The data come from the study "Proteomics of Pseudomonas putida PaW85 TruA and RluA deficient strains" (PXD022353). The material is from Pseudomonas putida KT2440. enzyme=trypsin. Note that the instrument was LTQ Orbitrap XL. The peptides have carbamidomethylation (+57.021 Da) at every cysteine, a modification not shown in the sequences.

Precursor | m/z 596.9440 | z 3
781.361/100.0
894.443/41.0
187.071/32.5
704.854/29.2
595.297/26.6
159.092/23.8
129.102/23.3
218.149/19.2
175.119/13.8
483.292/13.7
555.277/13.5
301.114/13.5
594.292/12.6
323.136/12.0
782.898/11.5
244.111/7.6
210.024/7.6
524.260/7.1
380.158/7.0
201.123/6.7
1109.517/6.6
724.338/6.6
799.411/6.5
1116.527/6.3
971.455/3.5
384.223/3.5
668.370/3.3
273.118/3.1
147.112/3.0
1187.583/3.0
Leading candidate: EGATGWADTTMLHAEAK (90%)
Formula: C76H117N21O27S; Monoisotopic mass: 1787.8148 Da; Backbone bonds with an ion: 7 of 16; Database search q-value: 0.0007; From protein: Polyamine ABC transporter, periplasmic polyamine-binding protein (ydcS, Q88MT2); Protein's organism: Pseudomonas putida; Precursor neutral mass: 1787.810 Da; Order not shown by the fragments: E1-G2, A3-W6, D8-T10, L12-E15
Interpreted peaks:
mz,ion
187.071,b2
159.092,W immonium
129.102,y1-H2O
218.149,y2
594.292,y11++
201.123,y2-NH3
799.411,y7
1116.527,y10
668.370,y6
147.112,y1
1187.583,y11